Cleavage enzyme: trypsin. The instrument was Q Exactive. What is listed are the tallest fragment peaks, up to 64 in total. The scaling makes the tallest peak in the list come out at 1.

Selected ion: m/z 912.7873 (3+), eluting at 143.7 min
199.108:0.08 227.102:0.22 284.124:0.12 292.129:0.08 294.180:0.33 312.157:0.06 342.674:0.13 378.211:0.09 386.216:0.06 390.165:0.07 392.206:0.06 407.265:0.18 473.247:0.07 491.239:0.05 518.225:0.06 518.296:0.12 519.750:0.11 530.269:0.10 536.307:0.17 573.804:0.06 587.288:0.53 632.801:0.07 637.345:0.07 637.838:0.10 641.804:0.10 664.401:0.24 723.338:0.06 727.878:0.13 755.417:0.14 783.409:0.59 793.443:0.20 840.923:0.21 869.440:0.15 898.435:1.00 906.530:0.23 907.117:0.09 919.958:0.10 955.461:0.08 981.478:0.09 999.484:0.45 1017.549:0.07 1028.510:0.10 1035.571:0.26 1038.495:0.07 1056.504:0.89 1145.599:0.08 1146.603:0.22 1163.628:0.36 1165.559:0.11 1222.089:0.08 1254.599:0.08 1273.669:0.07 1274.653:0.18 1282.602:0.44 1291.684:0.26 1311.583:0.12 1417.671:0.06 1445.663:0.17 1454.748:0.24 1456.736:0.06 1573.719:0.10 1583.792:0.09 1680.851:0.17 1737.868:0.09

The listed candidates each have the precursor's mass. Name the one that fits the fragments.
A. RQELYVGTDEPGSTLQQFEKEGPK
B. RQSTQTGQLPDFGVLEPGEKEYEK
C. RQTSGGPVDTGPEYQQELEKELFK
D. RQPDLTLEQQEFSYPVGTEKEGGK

Candidate C.

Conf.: 99%
Fragment matches:
ion	m/z
b(9)	898.44
b(11)	1056.50
b(8)	783.41
b(6)	587.29
b(10)	999.48
b(13)	1282.60
y(9)	1163.63
y(2)	294.18
y(8)	1035.57
y(10)	1291.68
y(5)	664.40
y(11)	1454.75
y(7)	906.53
int PE	227.10
y(9)-NH3	1146.60
y(13) 2+	840.92
y(6)	793.44
y(10)-NH3	1274.65
y(3)	407.27
b(14)	1445.66
y(13)	1680.85
y(4)	536.31
y(14) 2+	869.44
a(8)	755.42
b(7) 2+	342.67
y(11) 2+	727.88
int GPE	284.12
y(4)-H2O	518.30
b(11)-H2O 2+	519.75
b(15)	1573.72
a(11)	1028.51
y(10)-NH3 2+	637.84
b(13) 2+	641.80
b(5)	530.27
y(15) 2+	919.96
y(14)	1737.87
prec-NH3 3+	907.12
y(12)	1583.79
b(10)-H2O	981.48
int PE-CO	199.11
a(13)	1254.60
int YQ	292.13
b(22) 2+	1222.09
y(10)-H2O	1273.67
b(11)-H2O	1038.50
int PEY	390.17
y(10)-H2O 2+	637.35
b(4)	473.25
b(13)-H2O 2+	632.80
b(3)	386.22
a(14)	1417.67
y(9)-NH3 2+	573.80
int PVD	312.16
int PEYQ	518.23
b(8) 2+	392.21
b(14) 2+	723.34
b(10)-H2O 2+	491.24